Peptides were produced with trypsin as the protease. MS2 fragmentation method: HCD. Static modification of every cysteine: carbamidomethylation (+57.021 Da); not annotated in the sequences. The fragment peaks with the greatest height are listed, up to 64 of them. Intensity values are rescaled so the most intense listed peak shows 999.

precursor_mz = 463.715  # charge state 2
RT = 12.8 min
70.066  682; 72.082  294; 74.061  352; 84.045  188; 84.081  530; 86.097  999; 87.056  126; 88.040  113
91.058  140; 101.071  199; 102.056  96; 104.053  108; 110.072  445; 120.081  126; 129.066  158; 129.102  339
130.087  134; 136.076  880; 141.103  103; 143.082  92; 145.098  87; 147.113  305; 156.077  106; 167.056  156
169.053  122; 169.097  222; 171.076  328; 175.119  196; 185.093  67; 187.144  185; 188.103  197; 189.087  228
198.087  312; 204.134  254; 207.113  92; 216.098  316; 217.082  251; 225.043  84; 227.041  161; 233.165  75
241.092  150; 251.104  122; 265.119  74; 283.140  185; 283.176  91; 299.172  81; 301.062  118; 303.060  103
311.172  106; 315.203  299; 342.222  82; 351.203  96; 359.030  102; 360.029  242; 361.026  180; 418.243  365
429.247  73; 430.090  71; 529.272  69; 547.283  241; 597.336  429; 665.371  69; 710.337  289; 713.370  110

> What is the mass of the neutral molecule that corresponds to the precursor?
925.415 Da, from (m/z − 1.00728) × 2.

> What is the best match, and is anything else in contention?
TDYEGSVR [confident]

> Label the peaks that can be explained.
175.119: y1
418.243: y4
547.283: y5
217.082: b2
529.272: y5-18
74.061: a1
189.087: a2
72.082: imm(V)
84.045: imm(E-18)
88.040: imm(D)
102.056: imm(E)
136.076: imm(Y)

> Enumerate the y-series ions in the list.
y1, y4 and y5.